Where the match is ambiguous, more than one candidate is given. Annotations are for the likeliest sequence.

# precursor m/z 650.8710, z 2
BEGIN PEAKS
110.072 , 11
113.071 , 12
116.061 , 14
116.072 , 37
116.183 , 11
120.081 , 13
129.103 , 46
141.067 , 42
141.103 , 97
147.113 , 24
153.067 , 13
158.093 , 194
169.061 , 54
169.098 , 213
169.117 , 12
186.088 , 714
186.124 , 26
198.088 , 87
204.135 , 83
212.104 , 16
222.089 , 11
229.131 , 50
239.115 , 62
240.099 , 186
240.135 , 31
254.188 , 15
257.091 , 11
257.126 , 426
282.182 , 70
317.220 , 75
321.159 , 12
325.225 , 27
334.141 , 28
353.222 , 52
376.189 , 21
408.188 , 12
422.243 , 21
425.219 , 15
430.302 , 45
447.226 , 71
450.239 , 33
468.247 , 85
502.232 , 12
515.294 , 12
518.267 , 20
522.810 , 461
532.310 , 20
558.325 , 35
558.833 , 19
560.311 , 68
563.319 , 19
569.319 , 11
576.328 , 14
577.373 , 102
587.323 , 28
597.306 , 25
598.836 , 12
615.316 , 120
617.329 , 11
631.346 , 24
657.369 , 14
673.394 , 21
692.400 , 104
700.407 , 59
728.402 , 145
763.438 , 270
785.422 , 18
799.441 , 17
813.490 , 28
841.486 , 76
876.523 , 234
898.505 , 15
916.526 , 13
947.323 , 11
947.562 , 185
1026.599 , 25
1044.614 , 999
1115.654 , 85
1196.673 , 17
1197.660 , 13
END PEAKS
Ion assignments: 147.113 [y1 +K], 204.135 [y2 +G], 317.220 [y3 +L], 430.302 [y4 +L], 577.373 [y5 +F], 692.400 [y6 +D], 763.438 [y7 +A], 876.523 [y8 +I], 947.562 [y9 +A], 1044.614 [y10 +P], 522.810 [y10++], 1115.654 [y11 +A], 558.325 [y11++], 186.088 [b2 +NA], 257.126 [b3 +A], 425.219 [b5 +PA], 129.103 [y1-H2O], 186.124 [y2-H2O], 1026.599 [y10-H2O], 169.061 [b2-NH3], 239.115 [b3-H2O], 240.099 [b3-NH3], 408.188 [b5-NH3], 158.093 [a2], 229.131 [a3], 141.103 [int(AP-CO)], 169.098 [int(AP)], 240.135 [int(AAP)], 282.182 [int(PAI)], 334.141 [int(ADF)], 353.222 [int(APAI)], 376.189 [int(DFL)], 447.226 [int(IADF)], 468.247 [int(PAIAD)], 615.316 [int(PAIADF)], 120.081 [imm F]
Candidate: NAAPAIADFLLGK
Match probability: 0.99
Theoretical neutral mass: 1299.7187 Da
Precursor error: +6.7 ppm
Matched intensity: 83%
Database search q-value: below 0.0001
Species: Acididesulfobacillus acetoxydans
Observed mass: 1299.727 Da

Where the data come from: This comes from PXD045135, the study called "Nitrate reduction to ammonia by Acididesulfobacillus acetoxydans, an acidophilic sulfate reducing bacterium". Sample from Acididesulfobacillus acetoxydans. Conditions of this sample: strain: DSM 29876; material: cells; medium: anoxic basal medium with glycerol and yeast extract; time: mid-exponential phase; treatment: sulfate as electron acceptor (20 mM sulfate). Proteins were proteolysed with trypsin. Peptides were fragmented with HCD and the spectra were recorded on Orbitrap Exploris 480.